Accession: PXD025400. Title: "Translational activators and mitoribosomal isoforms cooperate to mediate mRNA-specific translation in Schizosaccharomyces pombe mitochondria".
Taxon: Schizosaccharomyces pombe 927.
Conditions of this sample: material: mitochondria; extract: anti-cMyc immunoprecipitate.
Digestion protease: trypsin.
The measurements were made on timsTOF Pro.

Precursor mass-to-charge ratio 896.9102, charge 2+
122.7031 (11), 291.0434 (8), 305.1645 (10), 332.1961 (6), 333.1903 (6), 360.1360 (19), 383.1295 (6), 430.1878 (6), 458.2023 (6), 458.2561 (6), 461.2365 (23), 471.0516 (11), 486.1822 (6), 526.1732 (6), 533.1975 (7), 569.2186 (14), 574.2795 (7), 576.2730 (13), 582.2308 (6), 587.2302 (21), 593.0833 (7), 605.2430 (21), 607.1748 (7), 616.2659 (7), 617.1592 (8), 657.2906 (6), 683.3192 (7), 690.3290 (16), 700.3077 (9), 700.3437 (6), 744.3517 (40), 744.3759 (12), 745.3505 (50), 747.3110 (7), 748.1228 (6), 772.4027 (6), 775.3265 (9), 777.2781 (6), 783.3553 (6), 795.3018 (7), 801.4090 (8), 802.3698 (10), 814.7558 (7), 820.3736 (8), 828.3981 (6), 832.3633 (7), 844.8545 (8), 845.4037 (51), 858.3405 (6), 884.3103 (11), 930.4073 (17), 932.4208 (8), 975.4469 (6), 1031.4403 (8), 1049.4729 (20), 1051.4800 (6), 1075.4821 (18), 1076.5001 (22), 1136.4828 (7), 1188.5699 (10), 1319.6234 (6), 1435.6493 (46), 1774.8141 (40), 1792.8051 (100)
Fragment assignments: 332.20 [y3] | 461.24 [y4] | 576.27 [y5] | 744.35 [y7] | 845.40 [y8] | 1075.48 [y10] | 1188.57 [y11] | 605.24 [b6] | 1049.47 [b10] | 587.23 [b6-H2O] | 700.31 [b7-H2O] | 930.41 [b9-H2O] | 1031.44 [b10-H2O] | 1792.81 [p]
Match: TGSTEELTETPADENAK, fairly confident
Mods: none
Molecular formula: C72H117N19O34
Mass error: +2.7 ppm
Explained intensity: 41%
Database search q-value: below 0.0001
Precursor neutral mass: 1791.806 Da